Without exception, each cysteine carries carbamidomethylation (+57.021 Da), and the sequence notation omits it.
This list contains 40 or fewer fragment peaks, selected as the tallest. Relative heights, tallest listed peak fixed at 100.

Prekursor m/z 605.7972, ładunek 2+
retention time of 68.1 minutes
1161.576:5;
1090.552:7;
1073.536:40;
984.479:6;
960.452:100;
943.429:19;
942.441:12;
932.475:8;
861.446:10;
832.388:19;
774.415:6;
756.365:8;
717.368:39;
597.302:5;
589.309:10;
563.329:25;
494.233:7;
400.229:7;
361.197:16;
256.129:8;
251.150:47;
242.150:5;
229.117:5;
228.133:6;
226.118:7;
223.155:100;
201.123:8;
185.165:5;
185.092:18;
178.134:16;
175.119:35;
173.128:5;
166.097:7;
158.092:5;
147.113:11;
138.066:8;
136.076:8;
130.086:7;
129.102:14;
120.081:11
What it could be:
#1 HIQDLNWQ(deam)R	leaning
#2 HIQDLN(deam)WQR	doubtful
The site of the modification is ambiguous.
Species: Homo sapiens | Neutral mass: 1209.580 Da
Assigned peaks (best match): y1-NH3 = 158.092 | y1 = 175.119 | int. DL-CO = 201.123 | a2 = 223.155 | int. LN = 228.133 | int. DL = 229.117 | int. IQ = 242.150 | b2 = 251.150 | b3-H2O = 361.197 | b4 = 494.233 | b5-H2O = 589.309 | y5 = 717.368 | y6 = 832.388 | y7-H2O = 942.441 | y7-NH3 = 943.429 | y7 = 960.452 | y8 = 1073.536

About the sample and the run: Organism: Homo sapiens. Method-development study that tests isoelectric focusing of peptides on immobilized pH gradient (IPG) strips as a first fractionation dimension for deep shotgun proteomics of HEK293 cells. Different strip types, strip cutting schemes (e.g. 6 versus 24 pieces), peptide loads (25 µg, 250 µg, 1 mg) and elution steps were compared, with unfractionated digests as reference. Conditions of this sample: run type: fraction series; strain: HEK293; material: cells; dose: 250 µg peptide; fraction: 05. Digest: trypsin. Fragmentation mode: HCD.